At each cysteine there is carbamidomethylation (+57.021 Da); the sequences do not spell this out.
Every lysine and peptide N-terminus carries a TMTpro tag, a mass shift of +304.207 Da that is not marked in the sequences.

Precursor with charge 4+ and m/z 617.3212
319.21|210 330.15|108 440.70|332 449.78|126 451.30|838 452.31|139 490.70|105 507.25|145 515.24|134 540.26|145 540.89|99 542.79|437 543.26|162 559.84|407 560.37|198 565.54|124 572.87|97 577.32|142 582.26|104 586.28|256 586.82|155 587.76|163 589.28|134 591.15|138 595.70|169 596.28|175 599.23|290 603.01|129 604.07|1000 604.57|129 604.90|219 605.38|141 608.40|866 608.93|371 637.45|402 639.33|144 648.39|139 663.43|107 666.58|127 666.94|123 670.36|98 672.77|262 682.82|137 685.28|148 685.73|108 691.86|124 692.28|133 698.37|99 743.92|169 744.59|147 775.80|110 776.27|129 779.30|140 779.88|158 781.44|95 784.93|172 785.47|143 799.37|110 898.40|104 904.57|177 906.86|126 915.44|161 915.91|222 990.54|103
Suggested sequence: ETYTVDASSEVANGTWK [confident, 99%]
Monoisotopic mass: 2465.2571 Da
Error: -0.6 ppm
Intensity explained: 28%
Bond coverage: 9 of 16
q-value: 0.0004
From protein: Neutral metalloproteinase (KY5_5586c, A0A291QGJ2)
Protein positions: 639-655
Organism: Streptomyces formicae
Precursor neutral mass: 2465.256 Da
Matched peaks: 451.30 y1; 637.45 y2; 648.39 y9^2+; 691.86 y10^2+; 784.93 y12^2+; 698.37 b3; 799.37 b4; 898.40 b5; 542.79 b7^2+; 586.28 b8^2+; 743.92 b11^2+; 779.30 b12^2+; 915.44 b15^2+; 781.44 b4-18; 670.36 a3; 507.25 a2 or b6^2+; 452.31 y1 isotope

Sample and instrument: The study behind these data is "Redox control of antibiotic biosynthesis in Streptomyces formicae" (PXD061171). The biological material was derived from Streptomyces formicae. Conditions of this sample: material: whole-cell biomass; medium: SFM agar; time: 5 days growth. Digestion was done with trypsin. The measurements used Orbitrap Eclipse as the mass spectrometer and CID for fragmentation. The fragment scans are low resolution (about ±0.5 m/z).